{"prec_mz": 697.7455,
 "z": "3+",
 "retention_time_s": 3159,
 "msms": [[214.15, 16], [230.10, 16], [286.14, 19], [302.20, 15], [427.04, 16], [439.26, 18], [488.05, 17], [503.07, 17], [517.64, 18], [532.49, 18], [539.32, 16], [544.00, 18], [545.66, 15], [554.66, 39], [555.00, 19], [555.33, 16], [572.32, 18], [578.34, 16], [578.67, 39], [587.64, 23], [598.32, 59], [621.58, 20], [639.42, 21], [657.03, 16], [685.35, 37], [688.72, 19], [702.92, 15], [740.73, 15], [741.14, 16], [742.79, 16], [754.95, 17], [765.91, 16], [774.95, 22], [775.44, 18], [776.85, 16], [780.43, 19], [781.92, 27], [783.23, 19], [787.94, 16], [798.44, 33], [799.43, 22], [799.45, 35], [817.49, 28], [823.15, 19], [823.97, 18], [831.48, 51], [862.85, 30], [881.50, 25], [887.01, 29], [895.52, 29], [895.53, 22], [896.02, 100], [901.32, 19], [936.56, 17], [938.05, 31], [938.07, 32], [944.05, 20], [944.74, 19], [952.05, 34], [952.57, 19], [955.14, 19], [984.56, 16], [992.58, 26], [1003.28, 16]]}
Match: [Acetyl]-ADKQISLPAKLINGGIAGLIG (very likely)
Modified residues: acetylation on the N-terminus
Calculated mass: 2090.2099 Da
Error: +2.3 ppm
Backbone bonds with an ion: 7 of 20
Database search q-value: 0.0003
Source protein: Mitochondrial glutamate carrier 1 (Slc25a22, Q9D6M3)
Measured neutral mass: 2090.215 Da
Residues whose order the peaks leave open: A1-I5, P8-G15, A17-G18, I20-G21
Matched peaks:
b5+	598.32
b16++	831.48
b6+	685.35
b19++	952.05
b7+	798.44
b18-NH3++	887.01
b18++	895.52
b15++	774.95
b7-H2O+	780.43
y3+	302.20

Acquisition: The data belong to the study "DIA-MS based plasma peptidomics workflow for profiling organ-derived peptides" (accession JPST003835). The sample is from Mus musculus. Sample conditions: material: hippocampus; extract: endogenous peptide extract. The samples were not digested with a protease. The spectra were recorded on timsTOF HT.